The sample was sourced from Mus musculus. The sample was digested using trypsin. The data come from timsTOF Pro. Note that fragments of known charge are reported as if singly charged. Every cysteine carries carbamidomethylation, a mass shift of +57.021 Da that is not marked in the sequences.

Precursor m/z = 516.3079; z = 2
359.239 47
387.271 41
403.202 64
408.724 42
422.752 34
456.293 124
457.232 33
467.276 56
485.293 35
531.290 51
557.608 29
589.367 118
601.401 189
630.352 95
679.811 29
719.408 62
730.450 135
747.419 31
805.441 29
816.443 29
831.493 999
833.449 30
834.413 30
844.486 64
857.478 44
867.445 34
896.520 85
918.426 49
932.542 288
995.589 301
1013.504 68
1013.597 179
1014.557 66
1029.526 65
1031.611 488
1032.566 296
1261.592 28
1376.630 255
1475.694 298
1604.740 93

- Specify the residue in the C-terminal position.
  Arginine, written R.

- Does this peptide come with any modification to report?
  Yes, the peptide bears hydroxyisobutyrylation on K5.

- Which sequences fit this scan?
  - VTTEK[hydroxyisobutyryl]VLR	fairly high, 90%

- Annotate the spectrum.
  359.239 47 ?
387.271 41 y3
403.202 64 ?
408.724 42 ?
422.752 34 ?
456.293 124 ?
457.232 33 ?
467.276 56 ?
485.293 35 ?
531.290 51 ?
557.608 29 ?
589.367 118 ?
601.401 189 y4
630.352 95 ?
679.811 29 ?
719.408 62 ?
730.450 135 y5
747.419 31 ?
805.441 29 ?
816.443 29 ?
831.493 999 y6
833.449 30 ?
834.413 30 ?
844.486 64 ?
857.478 44 ?
867.445 34 ?
896.520 85 ?
918.426 49 ?
932.542 288 y7
995.589 301 ?
1013.504 68 ?
1013.597 179 ?
1014.557 66 ?
1029.526 65 ?
1031.611 488 prec
1032.566 296 ?
1261.592 28 ?
1376.630 255 ?
1475.694 298 ?
1604.740 93 ?